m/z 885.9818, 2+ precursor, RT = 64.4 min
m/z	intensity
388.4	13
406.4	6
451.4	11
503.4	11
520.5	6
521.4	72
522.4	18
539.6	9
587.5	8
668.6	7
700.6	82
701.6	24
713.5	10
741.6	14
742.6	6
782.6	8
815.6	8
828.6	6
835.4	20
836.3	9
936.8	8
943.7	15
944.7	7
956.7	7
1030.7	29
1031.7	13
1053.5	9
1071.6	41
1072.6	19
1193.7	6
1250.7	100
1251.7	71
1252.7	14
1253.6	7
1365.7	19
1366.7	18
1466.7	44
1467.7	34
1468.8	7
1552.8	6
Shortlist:
* [iTRAQ8plex]-TDGYSGADISIIVR: 99%
PTMs: an iTRAQ 8-plex tag on the N-terminus | Formula: C70[13C]7H127N20[15N]O26 | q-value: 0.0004 | Protein: Vacuolar protein sorting 4 homolog B (Vps4b, A0ABK0L781) | Neutral mass: 1769.949 Da | Stretches of unproven order: G6-A7, S10-R14
Fragment ions: y5 587.5, y6 700.6, y7 815.6, y9 943.7, y10 1030.7, y11 1193.7, y12 1250.7, y13 1365.7, b1 406.4, b2 521.4, b4 741.6, b5 828.6, b7 956.7, b8 1071.6, b2-H2O 503.4, b8-H2O 1053.5, a4 713.5, b2+i 522.4, y6+i 701.6, b4+i 742.6, y9+i 944.7, y10+i 1031.7, b8+i 1072.6, y12+i 1251.7, y13+i 1366.7

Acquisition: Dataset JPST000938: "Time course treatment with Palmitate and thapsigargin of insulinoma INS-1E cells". Organism(s): Rattus rattus. Sample details: material: INS-1E insulinoma cells; strain: INS-1E. The proteins had been digested by trypsin. Note that the data were acquired on LTQ Orbitrap Velos with CID fragmentation. The fragment scans are low resolution (about ±0.5 m/z).